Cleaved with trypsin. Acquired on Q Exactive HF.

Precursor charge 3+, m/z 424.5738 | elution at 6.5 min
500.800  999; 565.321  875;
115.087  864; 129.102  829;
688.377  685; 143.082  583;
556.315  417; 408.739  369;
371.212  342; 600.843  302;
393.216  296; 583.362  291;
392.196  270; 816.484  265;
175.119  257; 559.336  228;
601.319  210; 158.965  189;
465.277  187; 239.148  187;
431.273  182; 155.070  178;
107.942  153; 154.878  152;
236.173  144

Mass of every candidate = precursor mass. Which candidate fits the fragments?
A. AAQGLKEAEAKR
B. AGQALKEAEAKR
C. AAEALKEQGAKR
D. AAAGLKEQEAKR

Answer C: AAEALKEQGAKR.

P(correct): 99%
Peak assignments: a2 = 115.09, b2 = 143.08, y1 = 175.12, y7++ = 408.74, y4 = 431.27, y8++ = 465.28, y9++ = 500.80, y10-H2O++ = 556.32, y5 = 559.34, y10++ = 565.32, y11++ = 600.84, y6 = 688.38